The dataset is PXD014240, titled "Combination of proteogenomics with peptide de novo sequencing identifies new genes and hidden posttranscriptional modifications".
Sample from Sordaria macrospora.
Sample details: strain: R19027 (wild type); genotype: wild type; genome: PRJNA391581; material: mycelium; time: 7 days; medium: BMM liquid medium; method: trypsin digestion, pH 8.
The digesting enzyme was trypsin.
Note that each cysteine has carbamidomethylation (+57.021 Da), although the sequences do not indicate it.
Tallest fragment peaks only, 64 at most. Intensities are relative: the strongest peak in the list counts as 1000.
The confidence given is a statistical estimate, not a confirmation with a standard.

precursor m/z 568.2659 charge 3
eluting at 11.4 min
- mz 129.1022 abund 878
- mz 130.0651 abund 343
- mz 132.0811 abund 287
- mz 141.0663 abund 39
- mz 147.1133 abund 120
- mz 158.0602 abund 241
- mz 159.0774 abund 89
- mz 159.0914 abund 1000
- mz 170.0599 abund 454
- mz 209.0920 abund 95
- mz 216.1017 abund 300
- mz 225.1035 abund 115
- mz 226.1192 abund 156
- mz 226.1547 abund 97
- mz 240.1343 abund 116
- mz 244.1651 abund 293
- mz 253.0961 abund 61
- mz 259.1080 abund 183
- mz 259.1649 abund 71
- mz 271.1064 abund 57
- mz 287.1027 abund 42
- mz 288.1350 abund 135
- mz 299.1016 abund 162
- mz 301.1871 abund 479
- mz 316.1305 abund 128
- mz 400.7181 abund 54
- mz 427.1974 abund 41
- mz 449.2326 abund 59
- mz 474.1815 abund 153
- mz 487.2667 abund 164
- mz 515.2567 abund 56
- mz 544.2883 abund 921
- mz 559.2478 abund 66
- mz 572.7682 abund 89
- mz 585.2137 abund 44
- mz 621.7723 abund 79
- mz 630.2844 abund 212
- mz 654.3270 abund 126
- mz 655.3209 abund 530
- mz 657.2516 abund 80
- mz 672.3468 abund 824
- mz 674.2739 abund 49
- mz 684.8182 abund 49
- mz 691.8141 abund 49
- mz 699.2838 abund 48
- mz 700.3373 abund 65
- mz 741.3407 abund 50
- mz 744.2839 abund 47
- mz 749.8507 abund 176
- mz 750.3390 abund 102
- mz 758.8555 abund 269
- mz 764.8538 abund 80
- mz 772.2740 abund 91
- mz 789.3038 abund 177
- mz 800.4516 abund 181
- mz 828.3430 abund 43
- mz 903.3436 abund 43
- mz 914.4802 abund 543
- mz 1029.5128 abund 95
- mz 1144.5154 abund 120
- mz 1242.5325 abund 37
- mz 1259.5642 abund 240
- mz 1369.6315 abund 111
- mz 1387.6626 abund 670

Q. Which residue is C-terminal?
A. K = lysine.

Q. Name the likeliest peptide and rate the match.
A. WEKDDDNKQGWGPK
ID confidence: high, 99%

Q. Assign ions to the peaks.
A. y1 147.1133 | y2 244.1651 | y3 301.1871 | y4 487.2667 | y5 544.2883 | y6 672.3468 | y7 800.4516 | y7^2 400.7181 | y8 914.4802 | y9 1029.5128 | y9^2 515.2567 | y10 1144.5154 | y10^2 572.7682 | y11 1259.5642 | y11^2 630.2844 | y12 1387.6626 | y13^2 758.8555 | b2 316.1305 | b4 559.2478 | b5 674.2739 | b6 789.3038 | b7 903.3436 | y1-H2O 129.1022 | y2-H2O 226.1547 | y6-NH3 655.3209 | y8-NH3^2 449.2326 | y11-NH3 1242.5325 | y11-NH3^2 621.7723 | y12-H2O 1369.6315 | y13-H2O^2 749.8507 | y13-NH3^2 750.3390 | b3-NH3 427.1974 | b5-NH3 657.2516 | b6-NH3 772.2740 | a2 288.1350 | int(KDDD) 474.1815 | immonium W 159.0914

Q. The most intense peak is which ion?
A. The ion at m/z 159.0914 is immonium W, corresponding to the immonium ion of tryptophan.

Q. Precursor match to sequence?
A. Theory gives m/z 568.2655; the error is then +0.7 ppm.

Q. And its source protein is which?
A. Kynurenine formamidase (SMACR_06785, A0A8S8ZPL0), residues 236 to 249.